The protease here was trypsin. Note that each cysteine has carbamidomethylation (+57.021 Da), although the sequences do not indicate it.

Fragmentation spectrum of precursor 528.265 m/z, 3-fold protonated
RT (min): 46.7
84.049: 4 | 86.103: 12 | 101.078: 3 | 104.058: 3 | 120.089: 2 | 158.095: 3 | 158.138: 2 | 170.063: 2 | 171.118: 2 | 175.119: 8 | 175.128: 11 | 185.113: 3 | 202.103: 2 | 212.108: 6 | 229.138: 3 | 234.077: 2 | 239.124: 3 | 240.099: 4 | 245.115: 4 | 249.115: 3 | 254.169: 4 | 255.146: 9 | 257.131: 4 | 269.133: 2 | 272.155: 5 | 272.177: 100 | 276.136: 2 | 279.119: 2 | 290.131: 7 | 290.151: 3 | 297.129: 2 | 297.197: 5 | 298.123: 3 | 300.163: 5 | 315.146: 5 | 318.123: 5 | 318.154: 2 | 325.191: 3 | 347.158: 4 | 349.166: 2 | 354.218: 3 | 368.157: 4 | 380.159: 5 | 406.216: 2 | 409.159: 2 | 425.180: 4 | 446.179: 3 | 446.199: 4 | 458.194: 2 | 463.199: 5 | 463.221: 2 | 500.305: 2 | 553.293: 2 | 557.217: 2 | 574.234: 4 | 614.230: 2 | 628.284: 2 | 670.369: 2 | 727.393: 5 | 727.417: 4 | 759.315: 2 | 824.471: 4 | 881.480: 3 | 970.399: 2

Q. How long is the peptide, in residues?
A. Its length is 14 residues.

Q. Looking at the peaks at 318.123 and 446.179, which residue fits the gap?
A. Subtraction gives 128.056, which matches the residue mass of glutamine (Q) (128.059).

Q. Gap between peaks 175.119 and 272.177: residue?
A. gap=97.058; residue=proline (P); residue mass=97.053

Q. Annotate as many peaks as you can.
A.
175.119  y1
272.177  y2
670.369  y6
727.417  y7
824.471  y8
881.480  y9
318.123  b2
446.179  b3
574.234  b4
759.315  b6
970.399  b9
158.095  y1-NH3
255.146  y2-NH3
557.217  b4-NH3
290.131  a2
315.146  int. WQ
553.293  int. PGGIID

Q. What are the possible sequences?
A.
1. MWQQQGPGGIIDPR	near certain, 99%

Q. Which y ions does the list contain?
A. y1, y2, y6, y7, y8 and y9.

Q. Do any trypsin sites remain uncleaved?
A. No, none.

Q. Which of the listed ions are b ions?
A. b2, b3, b4, b6 and b9.

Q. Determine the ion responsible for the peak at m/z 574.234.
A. The peak at m/z 574.234 is assigned to b4, which represents the first 4 residues (MWQQ), charge 1+.